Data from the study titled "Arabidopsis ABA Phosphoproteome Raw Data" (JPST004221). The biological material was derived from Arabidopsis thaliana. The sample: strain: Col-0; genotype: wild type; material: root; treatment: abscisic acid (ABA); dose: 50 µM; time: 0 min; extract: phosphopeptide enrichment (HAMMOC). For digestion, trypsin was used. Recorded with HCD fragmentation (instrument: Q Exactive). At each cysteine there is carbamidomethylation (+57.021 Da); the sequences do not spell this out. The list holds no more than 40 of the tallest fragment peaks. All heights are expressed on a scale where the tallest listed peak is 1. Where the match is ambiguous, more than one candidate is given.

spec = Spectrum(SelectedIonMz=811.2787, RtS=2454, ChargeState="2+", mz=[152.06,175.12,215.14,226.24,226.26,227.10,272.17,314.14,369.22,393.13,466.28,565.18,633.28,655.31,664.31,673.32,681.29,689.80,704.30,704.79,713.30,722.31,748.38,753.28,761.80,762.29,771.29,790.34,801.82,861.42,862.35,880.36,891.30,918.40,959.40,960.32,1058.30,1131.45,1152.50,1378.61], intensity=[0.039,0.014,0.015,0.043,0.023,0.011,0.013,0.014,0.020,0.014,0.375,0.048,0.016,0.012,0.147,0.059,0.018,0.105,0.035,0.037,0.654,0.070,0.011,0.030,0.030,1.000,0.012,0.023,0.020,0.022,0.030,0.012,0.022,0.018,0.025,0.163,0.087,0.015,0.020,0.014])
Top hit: S(ph)RS(ph)GDYYS(ph)PPPR
ID confidence: 98%
Theoretical neutral mass: 1620.5412 Da
Error: +1.0 ppm
Explained intensity: 50%
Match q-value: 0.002
Residues the ladder does not order: S1-S3, G4-D5
Ion assignments: y_1 = 175.12; y_2 = 272.17; y_3 = 369.22; b_3-H3PO4 = 393.13; y_4 = 466.28; b_5-H3PO4 = 565.18; y_5 = 633.28; p-H3PO4^2+ = 762.29; y_7-H3PO4 = 861.42; b_7-H3PO4 = 891.30; y_7 = 959.40; b_8-H3PO4 = 1058.30; y_9 = 1131.45